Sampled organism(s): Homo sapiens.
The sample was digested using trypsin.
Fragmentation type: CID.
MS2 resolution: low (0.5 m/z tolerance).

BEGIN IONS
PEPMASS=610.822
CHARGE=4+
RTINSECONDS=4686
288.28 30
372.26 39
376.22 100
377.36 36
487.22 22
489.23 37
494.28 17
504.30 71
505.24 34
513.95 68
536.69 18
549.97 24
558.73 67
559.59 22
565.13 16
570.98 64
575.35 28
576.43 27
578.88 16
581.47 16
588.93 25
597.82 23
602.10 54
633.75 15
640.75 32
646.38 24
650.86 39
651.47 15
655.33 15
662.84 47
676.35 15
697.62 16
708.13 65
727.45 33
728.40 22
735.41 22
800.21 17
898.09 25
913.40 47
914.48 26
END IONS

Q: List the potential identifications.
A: (tmt)-YYDEIINALEEDPAAQK(tmt) - secure

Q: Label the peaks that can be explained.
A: 288.28: y3^2+ | 372.26: y5^2+ | 376.22: y1 | 377.36: y1 13C | 494.28: y7^2+ | 504.30: y2 | 558.73: y8^2+ | 575.35: y3 | 646.38: y4 | 650.86: y10^2+ | 662.84: b9^2+ | 708.13: y11^2+ | 727.45: b10^2+ | 800.21: b4 | 898.09: b13^2+ | 913.40: b5 | 914.48: b5 13C

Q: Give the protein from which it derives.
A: Plexin-B2 (PLXNB2, O15031), residues 1801 to 1817.